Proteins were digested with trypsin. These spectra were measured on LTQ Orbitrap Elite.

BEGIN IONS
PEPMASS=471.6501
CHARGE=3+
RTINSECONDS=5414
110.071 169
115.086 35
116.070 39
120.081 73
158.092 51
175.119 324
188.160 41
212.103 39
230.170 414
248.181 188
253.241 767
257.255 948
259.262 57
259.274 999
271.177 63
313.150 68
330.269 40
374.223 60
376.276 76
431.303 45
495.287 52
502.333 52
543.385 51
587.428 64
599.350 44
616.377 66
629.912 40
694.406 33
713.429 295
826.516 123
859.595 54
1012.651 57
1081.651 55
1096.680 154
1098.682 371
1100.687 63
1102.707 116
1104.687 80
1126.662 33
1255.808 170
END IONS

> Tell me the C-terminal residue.
Residue: arginine (R).

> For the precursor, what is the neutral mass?
1411.928 Da, found by subtracting 1.00728 from the m/z and multiplying the difference by 3.

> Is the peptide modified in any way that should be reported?
Affirmative: a TMT 6/10/11-plex tag on the N-terminus and a TMT 6/10/11-plex tag on K1.

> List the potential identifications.
[+229.1629]-K[+229.1629]LPNTILR
Assignment confidence: almost certain
Lower-ranked matches: none close

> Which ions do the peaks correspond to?
whole tag 230.170, y1 175.119, y6 713.429, y7 826.516, y5 616.377, b1 587.428, y2-NH3 271.177, b5 1012.651, y4 502.333, y1-NH3 158.092, y5-NH3 599.350

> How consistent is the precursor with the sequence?
Calculated m/z 471.6500 implies an error of +0.3 ppm.

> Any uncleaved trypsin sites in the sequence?
missed=1; after K1.

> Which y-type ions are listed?
y1, y4, y5, y6 and y7.

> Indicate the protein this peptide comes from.
Ankyrin repeat domain-containing protein 40 (MGAL_10B088505, A0A8B6DCT4), residues 223 to 230.